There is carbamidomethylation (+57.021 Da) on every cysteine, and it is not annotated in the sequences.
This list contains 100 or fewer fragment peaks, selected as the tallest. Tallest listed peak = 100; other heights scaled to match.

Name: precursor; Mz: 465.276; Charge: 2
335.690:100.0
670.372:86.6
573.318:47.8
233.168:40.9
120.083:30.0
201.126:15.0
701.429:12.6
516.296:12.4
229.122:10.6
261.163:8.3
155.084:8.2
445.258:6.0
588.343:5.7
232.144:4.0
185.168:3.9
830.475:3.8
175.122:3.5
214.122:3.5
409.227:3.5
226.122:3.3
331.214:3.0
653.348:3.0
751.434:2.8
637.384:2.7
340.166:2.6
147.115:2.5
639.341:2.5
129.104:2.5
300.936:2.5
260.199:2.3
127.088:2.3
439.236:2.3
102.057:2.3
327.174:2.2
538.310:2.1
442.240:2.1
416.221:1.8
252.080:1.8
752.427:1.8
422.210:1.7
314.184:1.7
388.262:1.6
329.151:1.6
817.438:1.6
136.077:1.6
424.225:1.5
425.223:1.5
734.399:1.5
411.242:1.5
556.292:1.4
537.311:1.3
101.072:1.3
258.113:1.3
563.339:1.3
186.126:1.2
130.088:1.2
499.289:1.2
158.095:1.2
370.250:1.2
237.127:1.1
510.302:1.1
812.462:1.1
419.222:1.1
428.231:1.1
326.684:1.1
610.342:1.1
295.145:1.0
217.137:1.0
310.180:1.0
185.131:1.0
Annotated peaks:
101.072,imm(Q)
102.057,imm(E)
129.104,y1-H2O
130.088,y1-NH3
147.115,y1
201.126,a2
229.122,b2
260.199,y2
370.250,y3-H2O
388.262,y3
499.289,y4-H2O
588.343,y5
701.429,y6
812.462,y7-H2O
830.475,y7
Matches:
1. VELAEQLK (90%)
Calculated mass: 928.5229 Da; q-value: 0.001; From protein: UvrABC system protein B (uvrB, A0A1D2LJC5); Protein positions: 266-273; Organism: Brochothrix thermosphacta; Neutral mass: 928.537 Da; Order not fixed by the main ion series: A4-E5
Probably co-isolated: IFPGANVGR (2+, m/z 465.77): y1 175.122, y2 232.144, b2 261.163, y3 331.214, y4 445.258, y5 516.296, y6 573.318, y7 670.372, y8 817.438

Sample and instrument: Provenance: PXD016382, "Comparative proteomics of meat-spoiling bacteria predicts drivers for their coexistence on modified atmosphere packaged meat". Sample details: material: bacterial cells; medium: meat simulation medium; time: exponential growth phase. The protein sample was treated with trypsin for digestion. Mass spectrometer Q Exactive HF-X, fragmentation HCD.